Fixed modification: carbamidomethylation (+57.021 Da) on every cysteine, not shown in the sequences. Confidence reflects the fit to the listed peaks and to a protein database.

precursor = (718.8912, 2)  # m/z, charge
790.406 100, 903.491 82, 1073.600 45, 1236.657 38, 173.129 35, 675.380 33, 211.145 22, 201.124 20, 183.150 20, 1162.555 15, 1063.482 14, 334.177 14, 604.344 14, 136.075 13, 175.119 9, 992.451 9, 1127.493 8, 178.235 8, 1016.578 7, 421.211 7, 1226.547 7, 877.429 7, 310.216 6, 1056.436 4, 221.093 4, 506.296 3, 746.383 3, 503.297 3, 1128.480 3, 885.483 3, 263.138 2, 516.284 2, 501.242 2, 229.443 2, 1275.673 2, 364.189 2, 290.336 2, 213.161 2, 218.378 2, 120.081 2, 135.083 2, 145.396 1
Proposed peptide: TVYGLLN[Deamidated]ATSAAVR, probability 99%
Modified residues: deamidation on N7 | Monoisotopic mass: 1435.7671 Da | Error: +0.5 ppm | Intensity explained: 75% | Bond coverage: 9 of 13 | Precursor neutral mass: 1435.768 Da | Order taken from the database: T1-V2, S10-V13
What each peak is: 790.406 = y8; 903.491 = y9; 1073.600 = y11; 1236.657 = y12; 173.129 = a2; 675.380 = y7; 201.124 = b2; 334.177 = internal YGL; 604.344 = y6; 136.075 = imm Y; 175.119 = y1; 1016.578 = y10; 421.211 = b4; 221.093 = internal YG; 503.297 = y5; 885.483 = y9-H2O; 263.138 = internal VY; 516.284 = b5-H2O; 364.189 = b3

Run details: Organisms in this study: Spodoptera frugiperda and Trichoplusia ni. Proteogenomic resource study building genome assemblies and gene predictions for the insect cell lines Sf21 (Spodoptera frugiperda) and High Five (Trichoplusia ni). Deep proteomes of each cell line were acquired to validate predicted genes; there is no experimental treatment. The sample: strain: High Five; material: cells; extract: tryptic peptides, high pH reversed-phase prefractionated; method: MaxQuant Andromeda peak list, HCD FTMS. Digestion was done with trypsin. Fragment peaks have been charge-reduced to 1+ wherever their charge could be determined.